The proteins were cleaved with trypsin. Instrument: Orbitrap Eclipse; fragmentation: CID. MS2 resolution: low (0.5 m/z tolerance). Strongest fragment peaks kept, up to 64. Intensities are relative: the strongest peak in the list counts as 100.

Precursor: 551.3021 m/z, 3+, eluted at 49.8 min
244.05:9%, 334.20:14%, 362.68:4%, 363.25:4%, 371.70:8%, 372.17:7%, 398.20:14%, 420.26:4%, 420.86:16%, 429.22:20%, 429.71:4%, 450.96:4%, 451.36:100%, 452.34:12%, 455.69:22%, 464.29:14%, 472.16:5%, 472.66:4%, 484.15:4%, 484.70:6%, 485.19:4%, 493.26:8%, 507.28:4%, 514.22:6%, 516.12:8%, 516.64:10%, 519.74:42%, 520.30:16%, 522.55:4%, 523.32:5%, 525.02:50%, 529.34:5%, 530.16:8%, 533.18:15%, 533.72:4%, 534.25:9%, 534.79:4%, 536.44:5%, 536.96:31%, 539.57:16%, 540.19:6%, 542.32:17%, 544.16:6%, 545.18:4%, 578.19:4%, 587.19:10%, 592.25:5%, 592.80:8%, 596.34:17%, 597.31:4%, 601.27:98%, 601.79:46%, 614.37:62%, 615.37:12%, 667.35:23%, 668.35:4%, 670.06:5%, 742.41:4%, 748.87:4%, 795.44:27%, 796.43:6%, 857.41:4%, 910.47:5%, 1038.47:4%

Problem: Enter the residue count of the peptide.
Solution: 9 residues in total.

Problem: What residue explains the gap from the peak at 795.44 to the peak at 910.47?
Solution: Peak-to-peak difference 115.03; matches aspartate (D), residue mass 115.03.

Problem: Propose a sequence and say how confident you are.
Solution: [TMTpro]-GYAAQDQYK[TMTpro]
Estimated probability: 0.99

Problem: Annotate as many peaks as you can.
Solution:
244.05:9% ?, 334.20:14% a1 or b4++, 362.68:4% ?, 363.25:4% ?, 371.70:8% y3++, 372.17:7% ?, 398.20:14% b5++, 420.26:4% ?, 420.86:16% ?, 429.22:20% y4++, 429.71:4% ?, 450.96:4% ?, 451.36:100% y1, 452.34:12% y1 M+1, 455.69:22% b6++, 464.29:14% ?, 472.16:5% ?, 472.66:4% ?, 484.15:4% ?, 484.70:6% ?, 485.19:4% ?, 493.26:8% y5++, 507.28:4% b2-H2O, 514.22:6% ?, 516.12:8% ?, 516.64:10% ?, 519.74:42% b7++, 520.30:16% ?, 522.55:4% ?, 523.32:5% ?, 525.02:50% ?, 529.34:5% ?, 530.16:8% ?, 533.18:15% ?, 533.72:4% ?, 534.25:9% ?, 534.79:4% ?, 536.44:5% ?, 536.96:31% ?, 539.57:16% ?, 540.19:6% ?, 542.32:17% ?, 544.16:6% ?, 545.18:4% ?, 578.19:4% ?, 587.19:10% ?, 592.25:5% b8-H2O++, 592.80:8% ?, 596.34:17% b3, 597.31:4% ?, 601.27:98% b8++, 601.79:46% ?, 614.37:62% y2, 615.37:12% y2 M+1, 667.35:23% b4, 668.35:4% b4 M+1, 670.06:5% ?, 742.41:4% y3, 748.87:4% ?, 795.44:27% b5, 796.43:6% b5 M+1, 857.41:4% y4, 910.47:5% b6, 1038.47:4% b7

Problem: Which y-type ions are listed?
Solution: y1, y2, y3, y4 and y5.